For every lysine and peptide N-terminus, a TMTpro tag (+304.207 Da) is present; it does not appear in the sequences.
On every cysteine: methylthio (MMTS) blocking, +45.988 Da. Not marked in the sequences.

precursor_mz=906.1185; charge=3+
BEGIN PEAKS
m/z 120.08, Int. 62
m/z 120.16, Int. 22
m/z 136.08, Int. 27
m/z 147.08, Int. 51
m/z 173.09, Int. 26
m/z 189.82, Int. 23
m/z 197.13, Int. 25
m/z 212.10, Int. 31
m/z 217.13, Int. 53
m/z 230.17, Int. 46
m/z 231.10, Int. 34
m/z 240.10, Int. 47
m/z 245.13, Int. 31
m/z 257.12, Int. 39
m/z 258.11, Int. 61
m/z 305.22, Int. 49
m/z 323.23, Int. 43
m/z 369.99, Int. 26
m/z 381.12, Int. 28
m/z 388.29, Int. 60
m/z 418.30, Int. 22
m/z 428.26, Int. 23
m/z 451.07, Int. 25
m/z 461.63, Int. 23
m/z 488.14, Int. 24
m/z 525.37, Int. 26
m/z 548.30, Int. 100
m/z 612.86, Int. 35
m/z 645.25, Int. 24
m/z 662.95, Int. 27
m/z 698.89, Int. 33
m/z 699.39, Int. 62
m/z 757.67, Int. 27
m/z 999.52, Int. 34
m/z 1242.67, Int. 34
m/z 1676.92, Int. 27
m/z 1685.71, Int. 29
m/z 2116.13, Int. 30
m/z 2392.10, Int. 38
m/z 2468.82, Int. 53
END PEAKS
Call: GADPFKGDPFQNDPFAEQQ
Certainty: 0.90
Precursor error: -3.3 ppm | Bond coverage: 5 of 18 | Observed mass: 2715.334 Da | Termini: one end was not made by the enzyme
Labelled peaks:
120.08 → imm F
147.08 → y1
257.12 → y2-H2O
258.11 → y2-NH3
305.22 → intact tag
548.30 → b3
612.86 → b6^2
698.89 → b8^2
999.52 → b13^2

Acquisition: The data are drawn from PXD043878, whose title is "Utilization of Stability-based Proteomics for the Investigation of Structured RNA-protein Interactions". Taxon: Homo sapiens. Recorded for this sample: strain: LNCaP; material: nuclear lysate. Digested with trypsin. Measured on Orbitrap Exploris 480 (HCD).